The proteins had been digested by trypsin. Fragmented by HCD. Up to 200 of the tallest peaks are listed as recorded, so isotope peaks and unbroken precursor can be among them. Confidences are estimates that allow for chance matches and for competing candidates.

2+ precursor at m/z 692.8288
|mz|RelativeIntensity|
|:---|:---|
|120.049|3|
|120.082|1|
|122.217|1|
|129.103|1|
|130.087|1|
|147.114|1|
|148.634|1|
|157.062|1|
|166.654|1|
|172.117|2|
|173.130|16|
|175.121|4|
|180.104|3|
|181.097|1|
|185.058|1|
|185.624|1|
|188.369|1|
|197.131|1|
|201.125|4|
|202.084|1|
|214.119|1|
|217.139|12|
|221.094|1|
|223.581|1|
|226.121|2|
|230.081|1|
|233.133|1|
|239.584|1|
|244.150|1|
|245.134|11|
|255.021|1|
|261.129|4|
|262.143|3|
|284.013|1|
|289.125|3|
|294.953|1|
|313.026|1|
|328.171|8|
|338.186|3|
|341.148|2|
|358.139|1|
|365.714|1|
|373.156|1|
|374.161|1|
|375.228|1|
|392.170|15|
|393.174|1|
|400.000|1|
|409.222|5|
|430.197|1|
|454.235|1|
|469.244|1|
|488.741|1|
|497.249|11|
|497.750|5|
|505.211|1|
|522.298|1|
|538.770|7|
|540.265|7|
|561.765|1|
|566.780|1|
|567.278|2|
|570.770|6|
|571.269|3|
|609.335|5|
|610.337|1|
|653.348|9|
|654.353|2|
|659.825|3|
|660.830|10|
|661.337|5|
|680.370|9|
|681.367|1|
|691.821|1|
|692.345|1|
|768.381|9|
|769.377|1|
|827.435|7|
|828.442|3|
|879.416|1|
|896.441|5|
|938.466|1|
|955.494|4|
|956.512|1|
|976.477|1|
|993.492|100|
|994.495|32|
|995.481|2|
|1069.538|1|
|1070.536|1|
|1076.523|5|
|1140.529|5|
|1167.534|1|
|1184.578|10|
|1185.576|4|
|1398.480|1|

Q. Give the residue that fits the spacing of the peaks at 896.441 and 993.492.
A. The separation is 97.051, consistent with proline (P) at residue mass 97.053.

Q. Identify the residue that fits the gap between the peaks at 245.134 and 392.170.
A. The match is methionine (M) with oxidation: gap 147.036, residue mass 147.035.

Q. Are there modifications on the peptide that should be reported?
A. Yes; oxidation on M3.

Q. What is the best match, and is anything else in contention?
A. MLM[+15.9949]PQDIMAYR (99%)

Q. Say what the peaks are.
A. y1 175.121, a2 217.139, int(PQ) 226.121, int(LM[+15.9949]-CO) 233.133, b2 245.134, int(LM[+15.9949]) 261.129, b3-CH4SO 328.171, y2 338.186, int(PQD) 341.148, int(M[+15.9949]PQ) 373.156, b3-H2O 374.161, b3 392.170, b3 iso1 393.174, y3 409.222, int(PQDI) 454.235, y8-NH3++ 488.741, y8++ 497.249, y8++ iso1 497.750, y9-CH4SO++ 538.770, y4 540.265, y9-H2O++ 561.765, y9++ 570.770, y9++ iso1 571.269, y5 653.348, y5 iso1 654.353, parent-CH4SO++ 660.830, parent-CH4SO++ iso1 661.337, y6 768.381, y7-NH3 879.416, y7 896.441, y8 993.492, y8 iso1 994.495, y9-CH4SO 1076.523, y9 1140.529

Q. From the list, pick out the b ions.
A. b2 and b3.

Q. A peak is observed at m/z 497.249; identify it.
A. At m/z 497.249 the ion is y8++, which denotes the last 8 residues (PQDIMAYR), charge 2+.